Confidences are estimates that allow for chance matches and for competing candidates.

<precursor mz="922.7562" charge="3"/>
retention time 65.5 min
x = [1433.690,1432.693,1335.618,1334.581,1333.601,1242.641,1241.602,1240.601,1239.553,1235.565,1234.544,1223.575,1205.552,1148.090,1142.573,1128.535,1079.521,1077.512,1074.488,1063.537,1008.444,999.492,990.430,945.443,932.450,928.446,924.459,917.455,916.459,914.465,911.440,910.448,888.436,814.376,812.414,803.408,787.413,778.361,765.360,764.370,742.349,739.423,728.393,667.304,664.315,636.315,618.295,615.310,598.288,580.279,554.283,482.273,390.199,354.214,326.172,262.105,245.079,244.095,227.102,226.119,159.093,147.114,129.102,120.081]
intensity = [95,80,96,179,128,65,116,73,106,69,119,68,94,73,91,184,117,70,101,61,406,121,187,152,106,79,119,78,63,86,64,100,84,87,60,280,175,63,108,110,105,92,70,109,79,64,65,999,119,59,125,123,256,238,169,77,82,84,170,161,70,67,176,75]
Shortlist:
  ETNKYEGWPEVVEMEGC[Carbamidomethyl]IPQKQD | 99%
Elemental formula: C119H180N30O42S2
Mass error: +5.6 ppm
Bonds covered: 12 of 22
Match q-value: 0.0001
Protein match: Protein FAM3C (Fam3c, Q91VU0)
Residues: 205-227
Measured neutral mass: 2765.247 Da
Identified fragments:
ion	m/z
immonium W	159.093
PQ internal	226.119
PE internal	227.102
y2-H2O	244.095
y2-NH3	245.079
y2	262.105
PEV internal	326.172
PQK internal	354.214
y3	390.199
PQKQ internal	482.273
PEVVE internal	554.283
y5-NH3	598.288
y5	615.310
b5-H2O	618.295
b11(2+)	667.304
y6	728.393
y7	888.436
y8	945.443
b8-H2O	990.430
b8	1008.444
y9	1074.488
y10	1205.552
b10	1234.544
b11	1333.601
y11	1334.581
b12	1432.693
b12 iso1	1433.690

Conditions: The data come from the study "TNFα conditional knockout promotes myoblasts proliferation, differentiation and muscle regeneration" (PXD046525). Organism: Mus musculus. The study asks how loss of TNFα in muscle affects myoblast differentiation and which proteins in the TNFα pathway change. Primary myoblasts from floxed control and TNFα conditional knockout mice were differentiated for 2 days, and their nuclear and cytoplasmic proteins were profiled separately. Sample conditions: material: primary myoblasts; genotype: floxed control (Tnf flox); time: 2 days differentiation; extract: cytoplasmic protein fraction. The digesting enzyme was trypsin. Acquired on Orbitrap Exploris 480 with HCD.